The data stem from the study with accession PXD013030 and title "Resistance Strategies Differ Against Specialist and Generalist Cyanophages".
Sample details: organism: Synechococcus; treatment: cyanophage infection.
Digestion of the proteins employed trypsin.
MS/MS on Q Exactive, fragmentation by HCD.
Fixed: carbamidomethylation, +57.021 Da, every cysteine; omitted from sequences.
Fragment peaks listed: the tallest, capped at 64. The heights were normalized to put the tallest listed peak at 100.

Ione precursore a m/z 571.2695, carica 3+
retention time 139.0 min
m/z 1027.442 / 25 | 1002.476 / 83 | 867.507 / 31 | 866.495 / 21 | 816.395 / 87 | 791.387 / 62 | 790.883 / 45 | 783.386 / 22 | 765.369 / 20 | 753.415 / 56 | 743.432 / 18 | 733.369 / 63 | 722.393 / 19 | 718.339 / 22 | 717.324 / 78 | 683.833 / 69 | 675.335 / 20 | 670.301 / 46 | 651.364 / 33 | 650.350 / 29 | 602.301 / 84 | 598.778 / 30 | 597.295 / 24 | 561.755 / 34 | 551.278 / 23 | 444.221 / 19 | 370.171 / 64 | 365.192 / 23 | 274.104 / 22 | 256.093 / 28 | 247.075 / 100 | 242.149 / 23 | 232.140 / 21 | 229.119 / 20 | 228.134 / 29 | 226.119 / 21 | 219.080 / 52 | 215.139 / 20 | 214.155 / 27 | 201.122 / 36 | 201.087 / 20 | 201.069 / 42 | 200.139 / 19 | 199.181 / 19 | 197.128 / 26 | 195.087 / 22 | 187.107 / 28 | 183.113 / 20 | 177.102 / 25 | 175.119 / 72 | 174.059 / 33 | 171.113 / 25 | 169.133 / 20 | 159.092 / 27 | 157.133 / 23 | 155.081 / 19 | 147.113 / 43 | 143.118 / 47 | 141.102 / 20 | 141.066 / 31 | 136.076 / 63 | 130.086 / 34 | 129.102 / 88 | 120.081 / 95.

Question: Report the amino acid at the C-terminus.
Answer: R (arginine).

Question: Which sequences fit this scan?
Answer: MDVGLGHWVDGGQQGR
Confidence: confident, 99%

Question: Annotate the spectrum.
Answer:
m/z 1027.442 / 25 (none) | 1002.476 / 83 (y9) | 867.507 / 31 (none) | 866.495 / 21 (none) | 816.395 / 87 (y8) | 791.387 / 62 (y15(2+) 13C) | 790.883 / 45 (y15(2+)) | 783.386 / 22 (none) | 765.369 / 20 (none) | 753.415 / 56 (none) | 743.432 / 18 (none) | 733.369 / 63 (y14(2+)) | 722.393 / 19 (none) | 718.339 / 22 (none) | 717.324 / 78 (y7) | 683.833 / 69 (y13(2+)) | 675.335 / 20 (none) | 670.301 / 46 (none) | 651.364 / 33 (none) | 650.350 / 29 (none) | 602.301 / 84 (y6) | 598.778 / 30 (y11(2+)) | 597.295 / 24 (none) | 561.755 / 34 (y10-17(2+)) | 551.278 / 23 (none) | 444.221 / 19 (none) | 370.171 / 64 (none) | 365.192 / 23 (GLGH internal) | 274.104 / 22 (none) | 256.093 / 28 (none) | 247.075 / 100 (b2) | 242.149 / 23 (none) | 232.140 / 21 (y2) | 229.119 / 20 (none) | 228.134 / 29 (GLG internal) | 226.119 / 21 (none) | 219.080 / 52 (a2) | 215.139 / 20 (none) | 214.155 / 27 (none) | 201.122 / 36 (none) | 201.087 / 20 (none) | 201.069 / 42 (none) | 200.139 / 19 (none) | 199.181 / 19 (none) | 197.128 / 26 (none) | 195.087 / 22 (none) | 187.107 / 28 (none) | 183.113 / 20 (none) | 177.102 / 25 (none) | 175.119 / 72 (y1) | 174.059 / 33 (none) | 171.113 / 25 (none) | 169.133 / 20 (none) | 159.092 / 27 (imm. W) | 157.133 / 23 (none) | 155.081 / 19 (none) | 147.113 / 43 (none) | 143.118 / 47 (none) | 141.102 / 20 (none) | 141.066 / 31 (none) | 136.076 / 63 (none) | 130.086 / 34 (none) | 129.102 / 88 (none) | 120.081 / 95 (none).

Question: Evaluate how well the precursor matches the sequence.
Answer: The theoretical m/z is 571.2705, which gives an error of -1.7 ppm.

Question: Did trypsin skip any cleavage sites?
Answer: None were missed.

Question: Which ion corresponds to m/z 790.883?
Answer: For m/z 790.883, the assignment is y15(2+): the last 15 residues (DVGLGHWVDGGQQGR), charge 2+.